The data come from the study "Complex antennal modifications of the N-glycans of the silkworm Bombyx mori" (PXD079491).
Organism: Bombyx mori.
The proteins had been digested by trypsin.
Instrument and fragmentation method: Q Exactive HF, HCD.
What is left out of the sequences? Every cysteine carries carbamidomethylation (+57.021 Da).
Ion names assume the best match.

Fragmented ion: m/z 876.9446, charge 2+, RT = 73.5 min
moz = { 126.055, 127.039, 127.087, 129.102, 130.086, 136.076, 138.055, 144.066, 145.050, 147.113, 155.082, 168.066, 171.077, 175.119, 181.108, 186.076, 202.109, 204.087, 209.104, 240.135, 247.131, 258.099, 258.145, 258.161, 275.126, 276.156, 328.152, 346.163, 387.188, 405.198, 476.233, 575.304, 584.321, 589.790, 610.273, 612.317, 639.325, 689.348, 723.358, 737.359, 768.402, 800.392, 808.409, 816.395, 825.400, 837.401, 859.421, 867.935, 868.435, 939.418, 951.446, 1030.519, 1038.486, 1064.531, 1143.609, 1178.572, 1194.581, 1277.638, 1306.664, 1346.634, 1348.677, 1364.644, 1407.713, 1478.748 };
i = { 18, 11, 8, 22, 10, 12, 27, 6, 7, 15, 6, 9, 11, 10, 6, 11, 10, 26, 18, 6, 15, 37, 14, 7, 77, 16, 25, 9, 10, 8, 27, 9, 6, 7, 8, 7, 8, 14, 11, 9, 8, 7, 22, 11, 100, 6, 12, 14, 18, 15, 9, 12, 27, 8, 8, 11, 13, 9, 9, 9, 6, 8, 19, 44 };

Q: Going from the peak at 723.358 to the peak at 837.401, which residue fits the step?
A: That is a gap of 114.043, so it matches asparagine (N) (residue mass 114.043).

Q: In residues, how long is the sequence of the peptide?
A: The peptide has 15 residues.

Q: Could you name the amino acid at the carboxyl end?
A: Lysine, K.

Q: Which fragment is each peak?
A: 147.11 y1 +K | 276.16 y2 +E | 405.20 y3 +E | 476.23 y4 +A | 575.30 y5 +V | 689.35 y6 +N | 1030.52 y9 +NNL | 1143.61 y10 +I | 1306.66 y11 +Y | 1407.71 y12 +T | 1478.75 y13 +A | 808.41 y14(2+) +H | 275.13 b2 +HH | 346.16 b3 +A | 610.27 b5 +TY | 723.36 b6 +I | 837.40 b7 +N | 951.45 b8 +N | 1064.53 b9 +L | 1178.57 b10 +N | 589.79 b10(2+) | 1277.64 b11 +V | 639.33 b11(2+) | 1348.68 b12 +A | 129.10 y1-H2O | 130.09 y1-NH3 | 258.15 y2-H2O | 387.19 y3-H2O | 328.15 b3-H2O | 247.13 a2 | 867.94 parent-H2O(2+) | 181.11 int. HA-CO | 209.10 int. HA | 136.08 Y immonium | 868.44 parent-H2O(2+) iso1

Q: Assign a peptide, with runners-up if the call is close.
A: HHATYINNLNVAEEK, confident

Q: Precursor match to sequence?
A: Calculated m/z: 876.9368; error: +8.9 ppm.

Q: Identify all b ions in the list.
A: b2, b3, b5, b6, b7, b8, b9, b10, b11 and b12.

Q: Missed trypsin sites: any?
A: Count: 0.

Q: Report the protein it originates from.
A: Superoxide dismutase (692736, A0A8R2M4M5), residues 49 to 63; the same sequence is also encoded elsewhere (other genes: 1).